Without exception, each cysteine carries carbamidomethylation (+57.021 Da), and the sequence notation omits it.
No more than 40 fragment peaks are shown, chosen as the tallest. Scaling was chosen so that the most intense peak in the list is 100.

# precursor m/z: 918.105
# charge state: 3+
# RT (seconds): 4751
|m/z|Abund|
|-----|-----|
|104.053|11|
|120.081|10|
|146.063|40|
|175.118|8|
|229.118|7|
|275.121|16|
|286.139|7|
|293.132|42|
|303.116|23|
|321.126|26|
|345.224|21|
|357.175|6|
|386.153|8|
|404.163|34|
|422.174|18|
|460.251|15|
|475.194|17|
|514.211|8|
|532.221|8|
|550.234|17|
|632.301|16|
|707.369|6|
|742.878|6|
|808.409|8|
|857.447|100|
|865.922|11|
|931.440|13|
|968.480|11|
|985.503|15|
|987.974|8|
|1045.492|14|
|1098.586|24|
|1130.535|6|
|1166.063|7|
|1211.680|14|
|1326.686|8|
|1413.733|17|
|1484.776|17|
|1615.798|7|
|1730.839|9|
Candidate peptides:
#1 (+26.02)-M(+15.99)FTAGIDLMDMASDILQPKGDDVAR 90%
Theoretical neutral mass: 2751.2918 Da | Share of listed intensity explained: 94% | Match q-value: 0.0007 | Protein: Delta(3,5)-Delta(2,4)-dienoyl-CoA isomerase, mitochondrial (ECH1, Q13011) | Protein positions: 113-137 | Observed mass: 2751.293 Da | Order not fixed by the main ion series: M1-F2, A4-G5, P18-K19, G20-D21, V23-A24
Fragment annotation: [(104.053, "imm(M)"), (120.081, "imm(F)"), (146.063, "a(1)"), (175.118, "y(1)"), (229.118, "int(ID)"), (286.139, "int(GID)"), (293.132, "a(2)"), (303.116, "b(2)-H2O"), (321.126, "b(2)"), (345.224, "y(3)"), (357.175, "int(AGID)"), (404.163, "b(3)-H2O"), (422.174, "b(3)"), (460.251, "y(4)"), (475.194, "b(4)-H2O"), (532.221, "b(5)-H2O"), (550.234, "b(5)"), (632.301, "y(6)"), (707.369, "y(13) 2+"), (742.878, "y(14) 2+"), (808.409, "y(15) 2+"), (857.447, "y(8)"), (865.922, "y(16) 2+"), (931.440, "y(17) 2+"), (968.480, "y(9)-NH3"), (985.503, "y(9)"), (987.974, "y(18) 2+"), (1045.492, "y(19) 2+"), (1098.586, "y(10)"), (1166.063, "y(22) 2+"), (1211.680, "y(11)"), (1326.686, "y(12)"), (1413.733, "y(13)"), (1484.776, "y(14)"), (1615.798, "y(15)"), (1730.839, "y(16)")]

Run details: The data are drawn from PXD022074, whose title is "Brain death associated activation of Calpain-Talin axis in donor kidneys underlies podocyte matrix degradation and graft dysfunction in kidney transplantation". Sample: Homo sapiens. Conditions of this sample: run type: fraction series; material: kidney cortex biopsy, pooled; fraction: gel slice 17. Digestion: trypsin. Tandem mass spectra were obtained on Q Exactive HF.